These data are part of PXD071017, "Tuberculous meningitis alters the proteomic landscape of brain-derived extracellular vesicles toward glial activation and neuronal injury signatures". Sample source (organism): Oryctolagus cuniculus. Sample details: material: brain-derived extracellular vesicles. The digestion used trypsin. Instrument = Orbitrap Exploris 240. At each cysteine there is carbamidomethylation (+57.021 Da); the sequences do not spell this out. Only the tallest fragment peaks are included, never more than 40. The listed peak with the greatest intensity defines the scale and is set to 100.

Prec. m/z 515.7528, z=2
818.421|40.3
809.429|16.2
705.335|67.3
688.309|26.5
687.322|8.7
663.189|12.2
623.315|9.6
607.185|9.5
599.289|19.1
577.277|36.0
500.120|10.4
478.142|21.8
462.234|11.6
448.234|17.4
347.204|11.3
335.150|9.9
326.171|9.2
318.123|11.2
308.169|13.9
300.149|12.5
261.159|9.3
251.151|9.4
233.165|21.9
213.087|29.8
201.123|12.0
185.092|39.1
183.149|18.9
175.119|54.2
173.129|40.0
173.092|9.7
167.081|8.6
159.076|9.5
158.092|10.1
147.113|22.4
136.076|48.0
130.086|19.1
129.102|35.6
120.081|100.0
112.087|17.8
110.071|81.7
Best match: DPLQEICR
Assignment confidence: secure, 99%
Mods: only the fixed ones; Elemental formula: C42H71N13O15S; Mass error: -0.3 ppm; Explained intensity: 39%; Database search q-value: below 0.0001; Protein match: Phosphoglucomutase 2 like 1 (PGM2L1, G1SPH6); Protein's organism: Oryctolagus cuniculus; Order taken from the database: D1-P2
Peak annotations: R-NH3 immonium 112.087 | y1-NH3 158.092 | y1 175.119 | a2 185.092 | b2 213.087 | y2-NH3 318.123 | b3 326.171 | y2 335.150 | y3 448.234 | y4 577.277 | y5-H2O 687.322 | y5-NH3 688.309 | y5 705.335 | y6 818.421
Likely interfering peptide: GLHLSDIPIHDATR (3+), giving b3 308.169 | y3 347.204 | y4 462.234 | y5 599.289 | b6 623.315 | y7 809.429